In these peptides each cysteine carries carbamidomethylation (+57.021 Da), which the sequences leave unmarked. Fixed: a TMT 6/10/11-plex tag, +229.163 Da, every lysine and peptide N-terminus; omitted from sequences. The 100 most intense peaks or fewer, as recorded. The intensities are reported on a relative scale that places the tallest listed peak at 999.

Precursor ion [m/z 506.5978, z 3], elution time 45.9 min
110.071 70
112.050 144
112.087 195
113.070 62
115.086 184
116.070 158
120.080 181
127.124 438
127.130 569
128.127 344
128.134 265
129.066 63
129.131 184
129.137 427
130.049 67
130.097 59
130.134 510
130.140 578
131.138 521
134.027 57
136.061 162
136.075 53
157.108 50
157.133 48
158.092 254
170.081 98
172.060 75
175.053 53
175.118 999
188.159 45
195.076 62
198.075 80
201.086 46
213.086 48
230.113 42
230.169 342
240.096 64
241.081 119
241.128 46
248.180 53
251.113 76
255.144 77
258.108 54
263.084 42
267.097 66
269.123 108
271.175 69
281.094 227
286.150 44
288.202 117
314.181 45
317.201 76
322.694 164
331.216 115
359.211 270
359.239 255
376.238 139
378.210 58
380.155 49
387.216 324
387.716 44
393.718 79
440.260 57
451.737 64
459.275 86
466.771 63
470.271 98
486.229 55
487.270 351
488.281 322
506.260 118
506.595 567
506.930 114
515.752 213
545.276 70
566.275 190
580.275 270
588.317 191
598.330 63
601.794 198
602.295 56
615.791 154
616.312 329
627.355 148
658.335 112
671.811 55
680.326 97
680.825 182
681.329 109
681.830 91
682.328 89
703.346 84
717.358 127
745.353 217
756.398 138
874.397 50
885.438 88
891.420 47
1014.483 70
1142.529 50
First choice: EQEEEREAIR
Confidence in the match: confident, 99%
Modifications: only the fixed ones
Share of listed intensity explained: 70%
Bonds covered: 9 of 9
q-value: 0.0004
Protein: FAS-associated factor 1 (FAF1, Q9UNN5)
Residues whose order the peaks leave open: none
Explained peaks: R-NH3 immonium 112.087, tag reporter 127.124, tag reporter 127.130, tag reporter 128.127, tag reporter 128.134, tag reporter 129.131, tag reporter 129.137, tag reporter 130.134, tag reporter 130.140, tag reporter 131.138, y1-H2O 157.108, y1-NH3 158.092, y1 175.118, internal EA 201.086, internal QE-CO 230.113, intact tag 230.169, internal QE-H2O 240.096, internal QE 258.108, y2-NH3 271.175, internal ER 286.150, y2 288.202, y5-NH3²⁺ 314.181, y5²⁺ 322.694, a1 331.216, b1 359.211, y3 359.239, y6-H2O²⁺ 378.210, y6²⁺ 387.216, y6²⁺ iso1 387.716, y7²⁺ 451.737, a2 459.275, y4-H2O 470.271, internal EREA 486.229, b2 487.270, y4 488.281, parent³⁺ 506.595, parent³⁺ iso1 506.930, b6²⁺ 515.752, b7²⁺ 580.275, a3 588.317, b8²⁺ 615.791, b3 616.312, y5-NH3 627.355, a4 717.358, b4 745.353, y6-NH3 756.398, b5 874.397, y7-NH3 885.438, y8-NH3 1014.483

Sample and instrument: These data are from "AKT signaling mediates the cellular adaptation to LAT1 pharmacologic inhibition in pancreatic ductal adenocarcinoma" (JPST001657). organism=Homo sapiens. Conditions of this sample: strain: MIA PaCa-2; material: cells. The protease here was trypsin. Acquisition instrument: Q Exactive.